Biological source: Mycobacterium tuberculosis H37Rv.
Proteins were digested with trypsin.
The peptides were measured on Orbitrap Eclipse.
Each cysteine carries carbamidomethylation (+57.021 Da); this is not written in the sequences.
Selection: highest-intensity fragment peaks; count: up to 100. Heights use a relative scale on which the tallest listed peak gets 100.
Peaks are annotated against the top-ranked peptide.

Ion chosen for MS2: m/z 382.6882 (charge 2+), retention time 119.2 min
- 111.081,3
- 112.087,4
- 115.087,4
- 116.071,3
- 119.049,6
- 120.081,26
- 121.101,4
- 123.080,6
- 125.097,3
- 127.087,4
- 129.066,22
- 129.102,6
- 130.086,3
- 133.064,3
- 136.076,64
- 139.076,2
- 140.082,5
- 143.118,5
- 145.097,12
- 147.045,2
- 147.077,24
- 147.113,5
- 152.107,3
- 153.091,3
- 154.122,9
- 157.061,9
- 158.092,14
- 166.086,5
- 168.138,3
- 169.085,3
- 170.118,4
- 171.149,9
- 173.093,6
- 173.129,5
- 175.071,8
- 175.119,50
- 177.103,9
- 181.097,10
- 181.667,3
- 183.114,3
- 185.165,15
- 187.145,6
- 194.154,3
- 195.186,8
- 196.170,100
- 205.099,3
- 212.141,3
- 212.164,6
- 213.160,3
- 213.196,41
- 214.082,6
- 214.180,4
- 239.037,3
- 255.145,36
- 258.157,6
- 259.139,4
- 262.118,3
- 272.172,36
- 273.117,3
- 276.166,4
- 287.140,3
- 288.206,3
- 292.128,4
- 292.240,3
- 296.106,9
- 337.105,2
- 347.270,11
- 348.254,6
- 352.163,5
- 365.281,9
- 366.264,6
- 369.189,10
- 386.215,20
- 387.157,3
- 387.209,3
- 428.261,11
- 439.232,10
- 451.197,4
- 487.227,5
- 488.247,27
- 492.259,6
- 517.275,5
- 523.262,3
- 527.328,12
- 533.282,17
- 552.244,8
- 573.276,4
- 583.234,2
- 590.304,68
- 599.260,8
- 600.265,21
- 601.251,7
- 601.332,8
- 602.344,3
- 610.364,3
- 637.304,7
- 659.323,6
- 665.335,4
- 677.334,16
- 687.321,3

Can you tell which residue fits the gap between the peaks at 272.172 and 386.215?
Observed difference: 114.043. Matching residue: asparagine (N). Residue mass: 114.043.

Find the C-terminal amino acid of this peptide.
That is arginine (R).

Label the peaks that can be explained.
175.119 y1 +R | 272.172 y2 +P | 386.215 y3 +N | 533.282 y4 +F | 590.304 y5 +G | 677.334 y6 +S | 175.071 b2 +SS | 158.092 y1-NH3 | 255.145 y2-NH3 | 369.189 y3-NH3 | 573.276 y5-NH3 | 287.140 y5-NH3++ | 659.323 y6-H2O | 157.061 b2-H2O | 214.082 b3-H2O | 147.077 a2 | 292.128 int SGF | 112.087 immonium R-NH3 | 120.081 immonium F

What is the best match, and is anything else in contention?
SSGFNPR (confidence 0.99)

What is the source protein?
Chaperone protein DnaJ 1 (dnaJ1, P9WNV9), residues 382 to 388.

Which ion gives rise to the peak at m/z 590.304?
Ion y5 is the peak at m/z 590.304: the last 5 residues (GFNPR), charge 1+.